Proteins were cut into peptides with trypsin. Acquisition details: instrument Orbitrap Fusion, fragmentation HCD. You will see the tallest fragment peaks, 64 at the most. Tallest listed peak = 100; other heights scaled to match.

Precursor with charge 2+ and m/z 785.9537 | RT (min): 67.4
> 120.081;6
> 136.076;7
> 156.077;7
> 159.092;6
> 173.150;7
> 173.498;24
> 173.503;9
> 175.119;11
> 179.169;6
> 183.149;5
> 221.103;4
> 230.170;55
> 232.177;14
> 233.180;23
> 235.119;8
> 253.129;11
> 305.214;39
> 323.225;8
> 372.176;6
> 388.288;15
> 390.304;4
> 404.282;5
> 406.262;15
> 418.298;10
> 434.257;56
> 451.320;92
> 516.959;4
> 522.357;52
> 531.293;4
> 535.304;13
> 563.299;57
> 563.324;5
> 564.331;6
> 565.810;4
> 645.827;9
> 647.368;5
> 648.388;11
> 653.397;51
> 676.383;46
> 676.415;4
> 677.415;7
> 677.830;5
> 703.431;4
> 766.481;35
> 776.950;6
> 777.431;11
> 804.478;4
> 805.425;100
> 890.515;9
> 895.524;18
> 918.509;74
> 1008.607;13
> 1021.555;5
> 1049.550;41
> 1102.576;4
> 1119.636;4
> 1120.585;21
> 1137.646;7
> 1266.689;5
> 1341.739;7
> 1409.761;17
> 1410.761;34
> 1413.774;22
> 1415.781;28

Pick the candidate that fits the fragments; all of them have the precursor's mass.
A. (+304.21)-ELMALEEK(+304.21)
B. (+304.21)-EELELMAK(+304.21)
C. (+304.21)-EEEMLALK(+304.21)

B: (+304.21)-EELELMAK(+304.21).

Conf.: 99%
Peak annotations: b4 at 805.425, y1 at 451.320, b5 at 918.509, b2 at 563.299, b1 at 434.257, y2 at 522.357, y3 at 653.397, b3 at 676.383, b6 at 1049.550, cleaved tag at 305.214, y4 at 766.481, b7 at 1120.585, y5 at 895.524, a1 at 406.262, y6 at 1008.607, a2 at 535.304, a4 at 777.431, a3 at 648.388, a5 at 890.515, y7 at 1137.646, int ELE at 372.176, precursor-18^2 at 776.950, a6 at 1021.555, y7-18 at 1119.636, b7-18 at 1102.576